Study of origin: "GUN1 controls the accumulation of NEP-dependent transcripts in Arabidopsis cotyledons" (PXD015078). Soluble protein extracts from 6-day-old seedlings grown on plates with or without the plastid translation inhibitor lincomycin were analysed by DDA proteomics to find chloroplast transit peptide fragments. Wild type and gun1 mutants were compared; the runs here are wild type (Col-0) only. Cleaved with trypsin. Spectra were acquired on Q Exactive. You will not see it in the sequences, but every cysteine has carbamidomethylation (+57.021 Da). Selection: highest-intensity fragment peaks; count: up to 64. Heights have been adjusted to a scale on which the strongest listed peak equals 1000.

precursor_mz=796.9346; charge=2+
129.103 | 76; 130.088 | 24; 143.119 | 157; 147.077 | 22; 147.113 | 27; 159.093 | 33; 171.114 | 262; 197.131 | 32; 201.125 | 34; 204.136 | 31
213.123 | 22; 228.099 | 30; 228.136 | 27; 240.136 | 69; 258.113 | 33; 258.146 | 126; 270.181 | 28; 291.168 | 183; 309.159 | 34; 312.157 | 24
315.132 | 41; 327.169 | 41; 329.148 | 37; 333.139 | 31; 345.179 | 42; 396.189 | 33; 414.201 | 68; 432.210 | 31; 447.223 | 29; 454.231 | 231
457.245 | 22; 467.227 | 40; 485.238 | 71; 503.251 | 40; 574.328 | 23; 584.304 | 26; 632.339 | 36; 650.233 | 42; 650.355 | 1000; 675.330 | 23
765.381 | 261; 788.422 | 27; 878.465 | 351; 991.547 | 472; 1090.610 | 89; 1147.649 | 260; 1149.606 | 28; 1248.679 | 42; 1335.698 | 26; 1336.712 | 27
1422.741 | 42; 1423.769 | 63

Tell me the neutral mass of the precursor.
M = (m/z − 1.00728) × 2 = 1591.855 Da.

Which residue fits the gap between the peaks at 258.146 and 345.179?
Peak-to-peak difference 87.033; matches serine (S), residue mass 87.032.

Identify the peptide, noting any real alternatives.
1. VASSTGVILDPVYSGK	near certain

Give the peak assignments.
mz,ion
147.11,y1
204.14,y2
291.17,y3
454.23,y4
650.36,y6
765.38,y7
878.47,y8
991.55,y9
1090.61,y10
1147.65,y11
574.33,y11++
1248.68,y12
1335.70,y13
1422.74,y14
171.11,b2
258.15,b3
345.18,b4
503.25,b6
129.10,y1-H2O
130.09,y1-NH3
632.34,y6-H2O
240.14,b3-H2O
327.17,b4-H2O
485.24,b6-H2O
584.30,b7-H2O
143.12,a2
788.42,parent-NH3++
197.13,int. PV
270.18,int. GVI
312.16,int. DPV
333.14,int. SSTG
447.22,int. PVYS
1336.71,y13 M+1